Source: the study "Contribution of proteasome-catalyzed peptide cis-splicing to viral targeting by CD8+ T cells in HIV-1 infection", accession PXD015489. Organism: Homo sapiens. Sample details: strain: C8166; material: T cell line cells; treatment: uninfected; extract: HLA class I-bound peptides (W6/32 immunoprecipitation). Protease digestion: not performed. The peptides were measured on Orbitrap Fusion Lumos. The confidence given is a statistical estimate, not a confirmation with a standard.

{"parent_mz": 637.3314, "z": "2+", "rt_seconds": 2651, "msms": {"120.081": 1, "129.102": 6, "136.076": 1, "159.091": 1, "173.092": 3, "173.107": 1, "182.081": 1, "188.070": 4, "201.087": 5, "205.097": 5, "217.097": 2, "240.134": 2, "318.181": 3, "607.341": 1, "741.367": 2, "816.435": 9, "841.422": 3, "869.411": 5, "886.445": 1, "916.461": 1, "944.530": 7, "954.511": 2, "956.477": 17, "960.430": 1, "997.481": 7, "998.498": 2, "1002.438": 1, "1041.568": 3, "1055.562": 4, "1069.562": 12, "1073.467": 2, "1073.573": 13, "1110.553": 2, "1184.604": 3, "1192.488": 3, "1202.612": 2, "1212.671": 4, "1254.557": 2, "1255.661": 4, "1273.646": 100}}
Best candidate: AEEKGRLGDLW
Estimated probability: 99%
Modified residues: none
Elemental formula: C56H88N16O18
Calculated monoisotopic mass: 1272.6463 Da
Matched intensity: 75%
Backbone bonds with an ion: 6 of 10
Protein: Tumor necrosis factor receptor superfamily member 18 (TNFRSF18, Q9Y5U5)
Location: 230-240
Organism: Homo sapiens
Measured neutral mass: 1272.648 Da
Peak identities: Imm-W = 159.09, a2+ = 173.09, b2+ = 201.09, y1+ = 205.10, y2+ = 318.18, y7+ = 816.44, y8+ = 944.53, b9+ = 956.48, a10+ = 1041.57, y9-H2O+ = 1055.56, b10+ = 1069.56, y9+ = 1073.57, y10-H2O+ = 1184.60, y10+ = 1202.61, prec+ = 1273.65